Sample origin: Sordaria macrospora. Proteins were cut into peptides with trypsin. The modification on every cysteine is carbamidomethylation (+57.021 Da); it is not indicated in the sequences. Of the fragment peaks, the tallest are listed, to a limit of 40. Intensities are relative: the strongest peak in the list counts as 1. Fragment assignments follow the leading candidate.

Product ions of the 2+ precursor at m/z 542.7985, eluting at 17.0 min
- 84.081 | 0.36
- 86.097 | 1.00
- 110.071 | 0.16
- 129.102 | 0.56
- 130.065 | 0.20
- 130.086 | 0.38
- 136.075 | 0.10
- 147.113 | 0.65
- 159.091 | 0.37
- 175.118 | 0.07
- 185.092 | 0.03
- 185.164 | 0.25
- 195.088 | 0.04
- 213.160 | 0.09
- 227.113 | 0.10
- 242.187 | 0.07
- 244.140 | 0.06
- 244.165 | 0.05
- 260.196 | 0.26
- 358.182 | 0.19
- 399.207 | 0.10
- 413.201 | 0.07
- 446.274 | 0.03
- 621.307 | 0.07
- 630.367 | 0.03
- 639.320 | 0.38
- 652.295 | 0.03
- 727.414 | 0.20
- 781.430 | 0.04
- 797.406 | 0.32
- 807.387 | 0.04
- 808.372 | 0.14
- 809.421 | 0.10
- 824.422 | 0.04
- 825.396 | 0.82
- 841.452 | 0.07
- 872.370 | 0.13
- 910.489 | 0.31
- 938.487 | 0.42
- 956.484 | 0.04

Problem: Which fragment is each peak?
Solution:
84.081: K-NH3 immonium
86.097: L/I immonium
129.102: y1-H2O
130.086: y1-NH3
147.113: y1
159.091: W immonium
185.092: int(PS)
227.113: b2-NH3
242.187: y2-H2O
244.140: b2
260.196: y2
358.182: b3
413.201: b7++
446.274: y3
621.307: b6-H2O
630.367: y5
639.320: b6
727.414: y6
797.406: a7
807.387: b7-H2O
808.372: b7-NH3
824.422: y7-NH3
825.396: b7
841.452: y7
910.489: a8
938.487: b8

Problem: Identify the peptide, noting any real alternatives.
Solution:
1) SRNPPSWLK [0.99]

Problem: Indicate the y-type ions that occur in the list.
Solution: y1, y2, y3, y5, y6 and y7.